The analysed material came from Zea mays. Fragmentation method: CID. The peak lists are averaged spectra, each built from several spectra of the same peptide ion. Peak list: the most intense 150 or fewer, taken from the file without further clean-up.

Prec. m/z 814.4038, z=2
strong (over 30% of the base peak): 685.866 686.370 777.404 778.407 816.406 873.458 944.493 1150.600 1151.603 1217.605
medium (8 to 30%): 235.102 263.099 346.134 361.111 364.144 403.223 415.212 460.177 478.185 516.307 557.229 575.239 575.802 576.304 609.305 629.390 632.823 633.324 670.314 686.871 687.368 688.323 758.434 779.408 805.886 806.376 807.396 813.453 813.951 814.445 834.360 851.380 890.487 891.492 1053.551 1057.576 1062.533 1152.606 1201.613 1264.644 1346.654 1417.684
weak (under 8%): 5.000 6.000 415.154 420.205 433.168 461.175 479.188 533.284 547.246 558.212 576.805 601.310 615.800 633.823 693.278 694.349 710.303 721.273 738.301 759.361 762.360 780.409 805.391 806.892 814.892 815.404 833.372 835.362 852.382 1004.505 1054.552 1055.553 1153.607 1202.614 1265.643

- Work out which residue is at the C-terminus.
  Residue: lysine (K).

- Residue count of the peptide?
  Residue count: 14.

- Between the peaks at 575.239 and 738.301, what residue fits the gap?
  It works out to 163.062, which fits tyrosine (Y) (residue mass 163.063).

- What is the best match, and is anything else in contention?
  DFTNPYLPFLDSAK
Confidence in the match: 99%
Lower-ranked matches: none

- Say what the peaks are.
  777.404 y(7); 1150.600 y(10); 1151.603 y(10) iso1; 778.407 y(7) iso1; 873.458 y(8)-NH3; 890.487 y(8); 575.802 y(10)²⁺; 576.304 y(10)²⁺ iso1; 460.177 b(4)-H2O; 346.134 b(3)-H2O; 575.239 b(5); 806.376 p-NH3²⁺ iso1; 1152.606 y(10) iso2; 1053.551 y(9); 632.823 y(11)²⁺; 478.185 b(4); 364.144 b(3); 891.492 y(8) iso1; 805.886 p-NH3²⁺; 779.408 y(7) iso2; 235.102 a(2); 834.360 b(7)-NH3; 263.099 b(2); 851.380 b(7); 1264.644 y(11); 633.324 y(11)²⁺ iso1; 557.229 b(5)-H2O; 461.175 b(4)-H2O iso1; 1054.552 y(9) iso1; 721.273 b(6)-NH3; 558.212 b(5)-NH3; 576.805 y(10)²⁺ iso2; 738.301 b(6); 420.205 y(4); 805.391 p-H2O²⁺; 1265.643 y(11) iso1; 852.382 b(7) iso1; 533.284 y(5); 1153.607 y(10) iso3; 547.246 a(5); 780.409 y(7) iso3; 835.362 b(7)-NH3 iso1; 710.303 a(6); 633.823 y(11)²⁺ iso2; 833.372 b(7)-H2O; 479.188 b(4) iso1; 1055.553 y(9) iso2

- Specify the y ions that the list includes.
  y4, y5, y7, y8, y9, y10 and y11.

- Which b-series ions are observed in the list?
  b2, b3, b4, b5, b6 and b7.

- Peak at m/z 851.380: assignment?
  It is b(7) at m/z 851.380: the first 7 residues (DFTNPYL), charge 1+.